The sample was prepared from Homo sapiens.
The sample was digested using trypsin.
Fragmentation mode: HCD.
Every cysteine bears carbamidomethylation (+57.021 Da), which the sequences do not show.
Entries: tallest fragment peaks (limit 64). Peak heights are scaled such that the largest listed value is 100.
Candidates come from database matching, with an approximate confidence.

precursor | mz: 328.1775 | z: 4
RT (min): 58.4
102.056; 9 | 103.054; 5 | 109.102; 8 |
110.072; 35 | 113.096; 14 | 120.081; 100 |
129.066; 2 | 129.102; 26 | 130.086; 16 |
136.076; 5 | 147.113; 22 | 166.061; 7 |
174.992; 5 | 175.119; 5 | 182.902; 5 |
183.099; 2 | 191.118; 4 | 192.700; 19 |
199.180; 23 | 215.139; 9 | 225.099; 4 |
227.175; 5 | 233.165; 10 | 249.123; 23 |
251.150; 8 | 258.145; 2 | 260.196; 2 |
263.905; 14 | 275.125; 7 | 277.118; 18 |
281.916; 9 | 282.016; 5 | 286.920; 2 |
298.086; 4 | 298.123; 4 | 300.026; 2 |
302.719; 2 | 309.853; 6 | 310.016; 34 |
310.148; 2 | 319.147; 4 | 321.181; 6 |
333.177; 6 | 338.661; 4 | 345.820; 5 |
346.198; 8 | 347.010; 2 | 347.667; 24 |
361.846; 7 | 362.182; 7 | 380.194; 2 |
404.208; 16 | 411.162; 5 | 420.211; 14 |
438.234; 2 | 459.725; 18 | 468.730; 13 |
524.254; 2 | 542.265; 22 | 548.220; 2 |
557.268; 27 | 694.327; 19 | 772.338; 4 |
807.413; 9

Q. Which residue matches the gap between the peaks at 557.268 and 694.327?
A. Here the gap is 137.059, a match for histidine (H) with its residue mass of 137.059.

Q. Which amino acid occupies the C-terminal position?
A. K, lysine.

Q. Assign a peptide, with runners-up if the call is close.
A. LIFEIHHSGEK
P(correct): 99%
Other possibilities: none

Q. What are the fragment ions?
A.
- 147.113: y1
- 333.177: y3
- 420.211: y4
- 557.268: y5
- 694.327: y6
- 347.667: y6++
- 807.413: y7
- 404.208: y7++
- 468.730: y8++
- 542.265: y9++
- 361.846: y9+++
- 227.175: b2
- 129.102: y1-H2O
- 130.086: y1-NH3
- 258.145: y2-H2O
- 338.661: y6-H2O++
- 459.725: y8-H2O++
- 199.180: a2
- 225.099: int HS
- 249.123: int FE-CO
- 251.150: int IH
- 275.125: int HH
- 277.118: int FE
- 362.182: int EIH-H2O
- 380.194: int EIH
- 411.162: int HSGE
- 102.056: Imm-E
- 110.072: Imm-H
- 120.081: Imm-F

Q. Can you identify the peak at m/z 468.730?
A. m/z 468.730 represents y8++, namely the last 8 residues (EIHHSGEK), charge 2+.

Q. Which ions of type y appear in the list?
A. y1, y3, y4, y5, y6, y7, y8 and y9.

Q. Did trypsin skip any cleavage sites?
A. No site was missed.